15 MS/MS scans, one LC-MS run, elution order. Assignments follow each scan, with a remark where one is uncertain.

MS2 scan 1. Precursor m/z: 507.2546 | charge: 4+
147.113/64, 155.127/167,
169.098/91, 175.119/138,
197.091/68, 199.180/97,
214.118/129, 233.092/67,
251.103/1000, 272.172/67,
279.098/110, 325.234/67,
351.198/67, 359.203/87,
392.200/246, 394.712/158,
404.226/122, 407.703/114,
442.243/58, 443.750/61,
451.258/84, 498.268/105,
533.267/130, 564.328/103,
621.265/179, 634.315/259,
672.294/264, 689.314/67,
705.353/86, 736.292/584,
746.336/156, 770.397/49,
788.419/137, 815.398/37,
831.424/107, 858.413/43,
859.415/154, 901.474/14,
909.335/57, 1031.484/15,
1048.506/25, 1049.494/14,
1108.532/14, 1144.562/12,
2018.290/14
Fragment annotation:
ion	m/z
y1 +R	175.12
y3 +TQ	404.23
y4 +E	533.27
y5 +T	634.32
y6 +A	705.35
y9 +SQQ	1048.51
y15²⁺	858.41
b2 +VN	214.12
y7-H2O	815.40
y9-NH3	1031.48
y10-NH3	1144.56
b2-NH3	197.09
Call: VNPSSDKHLSQQATETQR
ID confidence: 90%
Close rivals: n/a
Molecular formula: C82H136N28O32
Calculated mass: 2024.9875 Da
Mass error: +0.9 ppm
Matched intensity: 19%
Cleavages seen: 8 of 17
Source protein: Methylcytosine dioxygenase TET2 (Tet2, Q4JK59)
Neutral mass: 2024.989 Da

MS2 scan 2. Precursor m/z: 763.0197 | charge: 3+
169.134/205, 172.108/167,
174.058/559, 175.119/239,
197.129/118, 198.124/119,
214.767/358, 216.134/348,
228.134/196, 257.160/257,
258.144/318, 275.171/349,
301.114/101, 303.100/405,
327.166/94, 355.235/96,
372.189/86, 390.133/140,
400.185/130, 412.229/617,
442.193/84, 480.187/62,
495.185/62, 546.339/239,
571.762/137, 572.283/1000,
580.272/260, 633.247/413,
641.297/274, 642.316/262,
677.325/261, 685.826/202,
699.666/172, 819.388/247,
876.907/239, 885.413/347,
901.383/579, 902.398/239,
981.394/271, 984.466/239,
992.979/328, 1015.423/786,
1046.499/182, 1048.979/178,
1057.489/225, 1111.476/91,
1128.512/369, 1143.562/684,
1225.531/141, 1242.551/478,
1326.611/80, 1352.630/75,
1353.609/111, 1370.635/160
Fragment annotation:
ion	m/z
y2 +QK	275.17
y3 +H	412.23
y5 +ND	641.30
y7 +ME	901.38
y8 +N	1015.42
y9 +L	1128.51
y10 +N	1242.55
y11 +K	1370.64
y11²⁺	685.83
y15²⁺	885.41
y17²⁺ +SK	992.98
y18²⁺ +E	1057.49
b1 +[+42.0106]-M	174.06
b2 +E	303.10
b3 +S	390.13
b5 +KD	633.25
b10²⁺	580.27
y2-H2O	257.16
y2-NH3	258.14
y7-H2O²⁺	442.19
y9-NH3	1111.48
y10-NH3	1225.53
y11-H2O	1352.63
y11-NH3	1353.61
y14-NH3²⁺	819.39
y15-NH3²⁺	876.91
y17-NH3²⁺	984.47
y18-NH3²⁺	1048.98
b10-NH3²⁺	571.76
internal-SK-H2O	198.12
internal-SK	216.13
internal-NL	228.13
internal-DQG	301.11
internal-KDQ	372.19
internal-DQGV	400.19
Call: [+42.0106]-MESKDQGVKNLNMENDHQK
ID confidence: 99%
Close rivals: n/a
Molecular formula: C92H151N29O35S2
Calculated mass: 2286.0369 Da
Mass error: +0.2 ppm
Matched intensity: 67%
Cleavages seen: 13 of 18
Source protein: Protein BEX1 (Bex1, Q9R224)
Neutral mass: 2286.037 Da

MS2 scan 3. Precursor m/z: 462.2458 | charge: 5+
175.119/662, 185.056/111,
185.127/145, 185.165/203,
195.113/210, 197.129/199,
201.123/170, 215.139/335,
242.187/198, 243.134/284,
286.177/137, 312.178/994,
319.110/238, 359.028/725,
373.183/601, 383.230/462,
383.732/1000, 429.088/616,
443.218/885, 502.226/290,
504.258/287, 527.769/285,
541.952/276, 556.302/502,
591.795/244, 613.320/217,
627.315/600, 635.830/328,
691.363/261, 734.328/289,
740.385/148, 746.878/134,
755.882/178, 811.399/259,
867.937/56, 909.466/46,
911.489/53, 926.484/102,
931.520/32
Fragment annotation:
ion	m/z
y1 +R	175.12
y2 +H	312.18
y3 +M	443.22
y4 +L	556.30
y7 +EIQ	926.48
b3 +RTD	373.18
b4 +E	502.23
b9²⁺	527.77
b10²⁺ +Q	591.80
b11²⁺ +A	627.32
b12²⁺ +K	691.36
b13²⁺ +E	755.88
b13³⁺	504.26
b14³⁺ +I	541.95
y7-NH3	909.47
b13-H2O²⁺	746.88
b15-NH3²⁺	867.94
internal-PV	197.13
internal-EI-CO	215.14
internal-EI	243.13
Call: RTDEPVRAEQAKEIQLMHR
ID confidence: 99%
Close rivals: n/a
Molecular formula: C96H163N33O31S
Calculated mass: 2306.1913 Da
Mass error: +0.5 ppm
Matched intensity: 57%
Cleavages seen: 12 of 18
Source protein: LLGL scribble cell polarity complex component 2 (Llgl2, Q3TJ91)
Neutral mass: 2306.193 Da

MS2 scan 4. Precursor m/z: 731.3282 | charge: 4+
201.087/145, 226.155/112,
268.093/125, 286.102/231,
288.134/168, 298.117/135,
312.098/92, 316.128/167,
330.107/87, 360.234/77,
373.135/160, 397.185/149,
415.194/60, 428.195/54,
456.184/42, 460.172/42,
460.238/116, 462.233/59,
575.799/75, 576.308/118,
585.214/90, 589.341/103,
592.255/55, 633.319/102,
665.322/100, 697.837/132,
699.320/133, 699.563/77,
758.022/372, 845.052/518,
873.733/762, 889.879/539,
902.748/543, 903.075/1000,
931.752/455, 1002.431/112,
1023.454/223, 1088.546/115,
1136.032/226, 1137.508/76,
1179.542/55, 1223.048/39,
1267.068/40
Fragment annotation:
ion	m/z
y5	589.34
y9²⁺	575.80
y10²⁺ +D	633.32
y11²⁺ +E	697.84
y16²⁺	1023.45
y18²⁺ +PK	1136.03
y19²⁺ +S	1179.54
y20²⁺ +S	1223.05
y22³⁺ +SS	873.73
y23³⁺ +S	902.75
y24³⁺ +S	931.75
b3-H2O	286.10
b4-H2O	373.14
b5-H2O	460.17
y23³⁺ iso1	903.08
Call: [+42.0106]-SSSSSSSPKEETYEEDREFESQAKR
ID confidence: 90%
Close rivals: n/a
Molecular formula: C119H184N34O52
Calculated mass: 2921.2799 Da
Mass error: +1.3 ppm
Matched intensity: 51%
Cleavages seen: 11 of 24
Source protein: Heterogeneous nuclear ribonucleoprotein L-like (Hnrnpll, Q921F4)
Neutral mass: 2921.284 Da

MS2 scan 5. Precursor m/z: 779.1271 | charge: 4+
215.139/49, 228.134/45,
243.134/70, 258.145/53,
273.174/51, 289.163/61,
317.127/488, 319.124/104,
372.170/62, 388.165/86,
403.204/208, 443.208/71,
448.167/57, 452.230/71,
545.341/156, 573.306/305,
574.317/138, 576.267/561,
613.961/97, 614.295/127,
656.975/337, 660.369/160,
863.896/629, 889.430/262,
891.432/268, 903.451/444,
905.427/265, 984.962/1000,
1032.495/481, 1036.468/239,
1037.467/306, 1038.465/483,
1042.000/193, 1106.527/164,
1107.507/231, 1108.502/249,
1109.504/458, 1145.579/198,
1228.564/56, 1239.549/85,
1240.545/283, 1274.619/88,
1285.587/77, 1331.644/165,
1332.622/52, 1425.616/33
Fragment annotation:
ion	m/z
y4	545.34
y4²⁺	273.17
y5 +D	660.37
y7 +NE	903.45
y7²⁺	452.23
y8 +E	1032.50
y9 +I	1145.58
y10 +E	1274.62
y14²⁺	889.43
b14²⁺	863.90
b14³⁺	576.27
b15³⁺ +L	613.96
b16²⁺ +E	984.96
b16³⁺	656.98
y2-H2O	258.15
b22-H2O²⁺	1332.62
internal-LE-CO	215.14
internal-LE	243.13
b15³⁺ iso1	614.30
Call: STQREQREPHSFQDLEIENEDLREK
ID confidence: 90%
Close rivals: n/a
Molecular formula: C129H205N41O49
Calculated mass: 3112.4810 Da
Mass error: -0.5 ppm
Matched intensity: 49%
Cleavages seen: 8 of 24
Source protein: Uveal autoantigen with coiled-coil domains and ankyrin repeats (Uaca, Q8CGB3)
Neutral mass: 3112.479 Da
Probably co-isolated: MGQMAM[+15.9949]GGAMGINNR (2+, m/z 777.84): y2 289.16, b3 317.13, y3 403.20, b4 448.17, y5 573.31, y10 1036.47, y11 1107.51

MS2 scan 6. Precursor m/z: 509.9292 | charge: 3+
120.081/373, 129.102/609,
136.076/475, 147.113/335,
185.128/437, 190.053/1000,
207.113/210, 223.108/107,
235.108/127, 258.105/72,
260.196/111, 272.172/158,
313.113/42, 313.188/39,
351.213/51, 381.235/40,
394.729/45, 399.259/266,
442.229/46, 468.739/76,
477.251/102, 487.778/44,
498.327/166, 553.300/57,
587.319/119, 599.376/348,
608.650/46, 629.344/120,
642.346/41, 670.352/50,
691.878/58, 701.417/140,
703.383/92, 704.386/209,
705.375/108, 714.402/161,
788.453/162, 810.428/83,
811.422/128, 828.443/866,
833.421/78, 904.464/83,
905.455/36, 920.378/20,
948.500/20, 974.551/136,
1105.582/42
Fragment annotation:
ion	m/z
y1 +K	147.11
y2 +I	260.20
y6	701.42
y6²⁺	351.21
y7 +S	788.45
y7²⁺	394.73
y9 +SV	974.55
y9²⁺	487.78
y10 +M	1105.58
y10²⁺	553.30
y12²⁺ +SF	670.35
y1-H2O	129.10
b3-H2O	258.11
immonium F	120.08
Call: STSFMSVSPSKEIK
ID confidence: 99%
Close rivals: n/a
Molecular formula: C66H110N16O23S
Calculated mass: 1526.7650 Da
Mass error: +0.5 ppm
Matched intensity: 27%
Cleavages seen: 7 of 13
Neutral mass: 1526.766 Da

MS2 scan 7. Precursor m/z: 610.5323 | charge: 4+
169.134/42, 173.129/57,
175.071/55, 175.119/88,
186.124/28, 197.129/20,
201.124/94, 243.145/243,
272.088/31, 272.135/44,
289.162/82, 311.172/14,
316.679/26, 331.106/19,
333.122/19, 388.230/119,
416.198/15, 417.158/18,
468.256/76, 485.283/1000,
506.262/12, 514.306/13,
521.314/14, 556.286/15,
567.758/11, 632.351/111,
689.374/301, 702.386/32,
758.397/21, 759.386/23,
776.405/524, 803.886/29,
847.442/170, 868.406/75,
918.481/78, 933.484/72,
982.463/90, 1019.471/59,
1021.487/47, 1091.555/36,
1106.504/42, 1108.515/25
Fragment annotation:
ion	m/z
y4	506.26
y13²⁺	803.89
y14²⁺ +E	868.41
y16²⁺ +DI	982.46
b2 +SS	175.07
b3-H2O	272.09
Call: SSDSVDIEEQEEKKAEEEVMK
ID confidence: 90%
Close rivals: n/a
Molecular formula: C99H163N25O44S
Calculated mass: 2438.1006 Da
Mass error: -0.2 ppm
Matched intensity: 8%
Cleavages seen: 5 of 20
Source protein: Telomere-associated protein RIF1 (Rif1, Q6PR54)
Neutral mass: 2438.100 Da

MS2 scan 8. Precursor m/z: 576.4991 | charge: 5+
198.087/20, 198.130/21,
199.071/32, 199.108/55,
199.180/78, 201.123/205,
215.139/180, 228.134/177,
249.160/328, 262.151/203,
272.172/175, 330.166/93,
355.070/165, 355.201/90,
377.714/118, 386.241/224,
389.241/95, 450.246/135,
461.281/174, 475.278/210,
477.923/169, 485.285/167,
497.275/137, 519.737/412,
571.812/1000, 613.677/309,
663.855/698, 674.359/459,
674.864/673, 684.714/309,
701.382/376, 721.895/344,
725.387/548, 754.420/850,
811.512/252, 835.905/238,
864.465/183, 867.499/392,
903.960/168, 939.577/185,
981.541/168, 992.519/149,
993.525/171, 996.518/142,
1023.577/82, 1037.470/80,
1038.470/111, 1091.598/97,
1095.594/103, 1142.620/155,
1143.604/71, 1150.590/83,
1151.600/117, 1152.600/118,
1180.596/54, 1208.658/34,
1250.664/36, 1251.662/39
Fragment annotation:
ion	m/z
y3 +LEK	389.24
y10	1142.62
y10²⁺	571.81
y12²⁺ +PS	663.86
y15²⁺ +DDN	835.91
b7	754.42
b7²⁺	377.71
b8 +L	867.50
b9 +N	981.54
b10 +N	1095.59
b11 +L	1208.66
internal-RQSL	485.29
Call: LARVENALNNLDDNPSPGDRQSLLEK
ID confidence: 90%
Close rivals: n/a
Molecular formula: C120H200N38O44
Calculated mass: 2877.4581 Da
Mass error: +0.4 ppm
Matched intensity: 32%
Cleavages seen: 8 of 25
Source protein: Protein Shroom2 (Shroom2, A2ALU4)
Neutral mass: 2877.459 Da

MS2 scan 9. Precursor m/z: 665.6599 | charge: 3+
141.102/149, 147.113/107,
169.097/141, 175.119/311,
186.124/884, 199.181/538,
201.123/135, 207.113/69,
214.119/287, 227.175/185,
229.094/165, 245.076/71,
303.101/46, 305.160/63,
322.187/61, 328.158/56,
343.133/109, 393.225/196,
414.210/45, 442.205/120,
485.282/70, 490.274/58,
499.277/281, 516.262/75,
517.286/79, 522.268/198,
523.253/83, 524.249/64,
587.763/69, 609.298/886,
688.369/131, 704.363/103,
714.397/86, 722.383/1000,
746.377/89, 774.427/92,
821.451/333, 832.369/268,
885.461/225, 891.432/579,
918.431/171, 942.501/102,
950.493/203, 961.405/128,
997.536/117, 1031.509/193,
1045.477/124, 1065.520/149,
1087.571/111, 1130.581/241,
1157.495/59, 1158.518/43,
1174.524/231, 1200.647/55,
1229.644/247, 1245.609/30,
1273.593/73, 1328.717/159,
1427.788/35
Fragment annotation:
ion	m/z
y1 +R	175.12
y2 +F	322.19
y3 +A	393.23
y4 +E	522.27
y5 +S	609.30
y6 +L	722.38
y7 +V	821.45
y8 +E	950.49
y9 +D	1065.52
y15²⁺	891.43
b2 +NV	214.12
b4 +FR	517.29
b9	1045.48
b10 +E	1174.52
b10²⁺	587.76
b11 +V	1273.59
y2-NH3	305.16
b4-H2O	499.28
b10-NH3	1157.50
a2	186.12
internal-LS	201.12
internal-DE	245.08
Call: NVFRNGNQDEVLSEAFR
ID confidence: 99%
Close rivals: n/a
Molecular formula: C85H131N27O29
Calculated mass: 1993.9606 Da
Mass error: -1.4 ppm
Matched intensity: 57%
Cleavages seen: 11 of 16
Source protein: Sentrin-specific protease 1 (Senp1, P59110)
Neutral mass: 1993.958 Da

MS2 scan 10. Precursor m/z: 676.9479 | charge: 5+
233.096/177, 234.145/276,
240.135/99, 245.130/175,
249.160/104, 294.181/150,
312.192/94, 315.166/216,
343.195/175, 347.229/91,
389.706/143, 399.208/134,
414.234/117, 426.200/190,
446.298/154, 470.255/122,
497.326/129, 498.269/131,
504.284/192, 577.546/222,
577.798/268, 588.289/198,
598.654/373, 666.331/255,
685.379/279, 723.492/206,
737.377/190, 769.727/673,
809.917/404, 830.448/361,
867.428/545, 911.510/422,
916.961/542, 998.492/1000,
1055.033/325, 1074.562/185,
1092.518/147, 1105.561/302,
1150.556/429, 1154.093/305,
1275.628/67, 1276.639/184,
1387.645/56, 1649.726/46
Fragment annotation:
ion	m/z
y2 +SK	234.15
y3 +I	347.23
y4 +V	446.30
y10	1275.63
y13²⁺ +SQK	809.92
y14²⁺ +D	867.43
y15²⁺ +V	916.96
y16²⁺ +Y	998.49
y17²⁺ +I	1055.03
y18²⁺ +T	1105.56
y18³⁺	737.38
y19²⁺ +P	1154.09
y19³⁺	769.73
b8	830.45
b10 +PF	1074.56
b4-H2O	399.21
b5-H2O	498.27
b11-NH3²⁺	577.80
internal-MT	233.10
internal-PF	245.13
internal-PTI-H2O	294.18
internal-PTI	312.19
internal-GKE	315.17
internal-VGKE	414.23
Call: ALMTVGKEPFPTIYVDSQKENERWDVISK
ID confidence: 90%
Close rivals: n/a
Molecular formula: C152H238N38O47S
Calculated mass: 3379.7122 Da
Mass error: -2.7 ppm
Matched intensity: 63%
Cleavages seen: 12 of 28
Source protein: Asparagine--tRNA ligase, cytoplasmic (Nars1, Q8BP47)
Neutral mass: 3379.703 Da

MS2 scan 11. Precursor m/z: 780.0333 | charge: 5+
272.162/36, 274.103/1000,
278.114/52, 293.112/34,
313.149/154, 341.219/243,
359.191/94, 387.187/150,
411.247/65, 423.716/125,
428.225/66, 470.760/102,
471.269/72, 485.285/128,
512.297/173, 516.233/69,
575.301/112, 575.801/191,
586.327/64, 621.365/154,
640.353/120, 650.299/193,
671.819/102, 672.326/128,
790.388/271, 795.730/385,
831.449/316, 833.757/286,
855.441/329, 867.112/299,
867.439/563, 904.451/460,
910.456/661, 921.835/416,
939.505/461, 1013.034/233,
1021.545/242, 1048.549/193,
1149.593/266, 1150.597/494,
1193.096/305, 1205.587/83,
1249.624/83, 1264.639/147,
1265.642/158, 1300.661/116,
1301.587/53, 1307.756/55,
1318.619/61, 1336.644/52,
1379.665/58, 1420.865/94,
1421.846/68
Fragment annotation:
ion	m/z
y3 +VHR	411.25
y4 +T	512.30
y5 +Q	640.35
y7 +TN	855.44
y7²⁺	428.23
y12	1420.87
b8	1021.55
Call: LKFQNYNILPGGVHVSETQNHVIILILTNQTVHR
ID confidence: 60%
Close rivals: n/a
Neutral mass: 3895.130 Da
Probably co-isolated: SDALETLGFLNHYQMKNPNGPYPYTLK (4+, m/z 778.64): b3 274.10, b4 387.19, b5 516.23, y10 1149.59

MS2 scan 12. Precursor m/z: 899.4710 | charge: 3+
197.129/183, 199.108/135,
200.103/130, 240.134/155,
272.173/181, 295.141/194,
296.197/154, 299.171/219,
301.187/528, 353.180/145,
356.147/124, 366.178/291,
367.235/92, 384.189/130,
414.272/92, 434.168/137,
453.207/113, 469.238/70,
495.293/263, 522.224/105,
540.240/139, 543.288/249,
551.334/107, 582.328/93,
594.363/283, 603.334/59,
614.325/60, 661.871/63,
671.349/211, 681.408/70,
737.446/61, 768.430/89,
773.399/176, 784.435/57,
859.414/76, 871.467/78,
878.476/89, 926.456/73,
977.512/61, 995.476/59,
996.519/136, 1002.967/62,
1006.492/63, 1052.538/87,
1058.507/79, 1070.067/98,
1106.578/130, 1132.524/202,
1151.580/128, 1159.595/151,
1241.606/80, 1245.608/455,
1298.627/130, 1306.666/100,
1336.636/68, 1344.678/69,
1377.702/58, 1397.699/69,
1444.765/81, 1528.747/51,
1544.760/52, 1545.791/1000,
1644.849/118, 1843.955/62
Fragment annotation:
ion	m/z
y3 +PGK	301.19
y4 +L	414.27
y5 +H	551.33
y10	1159.60
y11 +F	1306.67
y12 +A	1377.70
y14 +PA	1545.79
y14²⁺	773.40
y15 +V	1644.85
y17 +AQ	1843.96
y20²⁺ +PVV	1070.07
b5	384.19
b12	1052.54
b4-H2O	295.14
b5-H2O	366.18
b6-H2O	453.21
b7-H2O	540.24
internal-PAA	240.13
internal-PVV	296.20
internal-VAQ	299.17
internal-PVVA	367.24
internal-PVVAQ	495.29
internal-PVVAQV	594.36
Call: GGPTASSPVVAQVPAAFYMQSVHLPGK
ID confidence: 90%
Close rivals: n/a
Molecular formula: C122H190N32O35S
Calculated mass: 2695.3792 Da
Mass error: +4.4 ppm
Matched intensity: 51%
Cleavages seen: 11 of 26
Source protein: Polyhomeotic-like protein 1 (Phc1, Q64028)
Neutral mass: 2695.391 Da

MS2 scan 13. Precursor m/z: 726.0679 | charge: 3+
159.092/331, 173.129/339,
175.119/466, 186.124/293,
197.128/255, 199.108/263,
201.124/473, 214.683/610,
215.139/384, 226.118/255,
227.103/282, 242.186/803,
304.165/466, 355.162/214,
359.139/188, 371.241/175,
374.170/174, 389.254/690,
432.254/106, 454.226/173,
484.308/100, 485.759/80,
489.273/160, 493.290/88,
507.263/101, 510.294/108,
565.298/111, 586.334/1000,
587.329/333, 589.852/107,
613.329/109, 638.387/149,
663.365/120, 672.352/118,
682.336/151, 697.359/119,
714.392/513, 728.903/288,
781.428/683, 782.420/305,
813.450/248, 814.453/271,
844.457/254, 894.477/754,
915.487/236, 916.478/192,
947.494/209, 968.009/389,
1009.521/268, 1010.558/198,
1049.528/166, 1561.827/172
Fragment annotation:
ion	m/z
y4	510.29
y5 +K	638.39
y13²⁺	781.43
y15²⁺ +PE	894.48
y16²⁺ +F	968.01
b2 +LK	242.19
b3 +F	389.25
y2-H2O	201.12
b3-H2O	371.24
b3-H2O²⁺	186.12
internal-EPQ	355.16
internal-FPE	374.17
internal-PQEV	454.23
internal-PQEVVE	682.34
Call: LKFPEPQEVVEELKKYLS
ID confidence: 90%
Close rivals: n/a
Molecular formula: C102H162N22O30
Calculated mass: 2175.1827 Da
Mass error: -0.4 ppm
Matched intensity: 35%
Cleavages seen: 5 of 17
Source protein: Selenoprotein H (Selenoh, Q3UQA7)
Neutral mass: 2175.182 Da

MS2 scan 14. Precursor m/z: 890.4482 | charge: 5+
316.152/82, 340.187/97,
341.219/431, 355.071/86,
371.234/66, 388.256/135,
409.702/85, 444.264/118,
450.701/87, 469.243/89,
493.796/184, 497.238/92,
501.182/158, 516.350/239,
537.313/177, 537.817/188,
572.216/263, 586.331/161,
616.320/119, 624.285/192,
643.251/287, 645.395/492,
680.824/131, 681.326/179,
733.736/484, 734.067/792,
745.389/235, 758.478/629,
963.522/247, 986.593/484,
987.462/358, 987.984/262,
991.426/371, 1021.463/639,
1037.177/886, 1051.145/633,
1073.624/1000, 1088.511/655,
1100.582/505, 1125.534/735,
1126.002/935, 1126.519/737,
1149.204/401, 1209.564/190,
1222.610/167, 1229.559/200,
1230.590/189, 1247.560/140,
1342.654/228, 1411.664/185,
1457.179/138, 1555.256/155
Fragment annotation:
ion	m/z
y3 +IQK	388.26
y4 +K	516.35
y5 +E	645.40
y6 +I	758.48
y7²⁺ +E	444.26
y8 +V	986.59
y8²⁺	493.80
y9 +S	1073.62
y9²⁺	537.31
y19³⁺	733.74
b8	1021.46
b10 +PE	1247.56
b10²⁺	624.29
b11²⁺ +L	680.82
b19²⁺	1125.53
y3-NH3	371.23
b10-H2O	1229.56
b11-H2O	1342.65
internal-DSL	316.15
internal-LPE	340.19
internal-PENK	469.24
internal-PENKYL	745.39
y9²⁺ iso1	537.82
b11²⁺ iso1	681.33
y19³⁺ iso1	734.07
Call: M[+15.9949]EPENKYLPELMAEKDSLDPSFTHAMQLLSVEIEKIQK
ID confidence: 90%
Close rivals: n/a
Molecular formula: C196H315N47O64S3
Calculated mass: 4447.2001 Da
Mass error: +1.0 ppm
Matched intensity: 47%
Cleavages seen: 11 of 37
Source protein: KH domain-containing, RNA-binding, signal transduction-associated protein 1 (Khdrbs1, Q60749)
Neutral mass: 4447.205 Da

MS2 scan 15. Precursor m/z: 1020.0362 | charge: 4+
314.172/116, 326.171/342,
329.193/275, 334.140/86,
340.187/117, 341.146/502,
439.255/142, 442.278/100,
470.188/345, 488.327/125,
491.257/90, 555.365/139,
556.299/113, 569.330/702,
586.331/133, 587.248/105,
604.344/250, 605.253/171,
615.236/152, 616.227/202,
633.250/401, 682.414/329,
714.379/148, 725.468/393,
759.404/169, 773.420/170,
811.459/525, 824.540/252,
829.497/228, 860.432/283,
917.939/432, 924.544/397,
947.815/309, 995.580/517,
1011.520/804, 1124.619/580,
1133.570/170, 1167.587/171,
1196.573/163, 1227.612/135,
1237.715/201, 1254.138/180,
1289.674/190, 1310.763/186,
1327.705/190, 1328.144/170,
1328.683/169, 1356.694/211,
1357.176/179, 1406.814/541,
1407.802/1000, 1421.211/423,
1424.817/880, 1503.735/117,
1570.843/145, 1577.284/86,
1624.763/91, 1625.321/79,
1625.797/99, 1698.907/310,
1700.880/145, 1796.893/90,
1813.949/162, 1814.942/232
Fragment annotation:
ion	m/z
y5	569.33
y6 +L	682.41
y7 +E	811.46
y8 +I	924.54
y9 +A	995.58
y10 +E	1124.62
y11 +I	1237.72
y14 +FGE	1570.84
y15 +Q	1698.91
b4	488.33
b8	829.50
b13	1356.69
b22²⁺	1254.14
b23²⁺ +F	1327.71
b28²⁺	1577.28
y20-NH3²⁺	1167.59
b29-NH3²⁺	1625.32
internal-IEA	314.17
internal-PID	326.17
internal-FGE	334.14
internal-ELP	340.19
internal-NPE	341.15
internal-LPID	439.26
Call: KIFVGGLNPEATEEKIREYFGQFGEIEAIELPIDPK
ID confidence: 90%
Close rivals: n/a
Molecular formula: C188H290N44O57
Calculated mass: 4076.1146 Da
Mass error: +0.3 ppm
Matched intensity: 37%
Cleavages seen: 13 of 35
Source protein: Heterogeneous nuclear ribonucleoprotein A/B (Hnrnpab, Q99020)
Neutral mass: 4076.116 Da

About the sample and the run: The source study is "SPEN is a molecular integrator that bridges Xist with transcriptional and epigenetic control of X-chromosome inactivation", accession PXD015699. Source organism: Mus musculus. Sample conditions: material: nuclear extract; extract: GFP-trap immunoprecipitate. Cleavage enzyme: trypsin. Spectra from Q Exactive HF-X, fragmentation method HCD.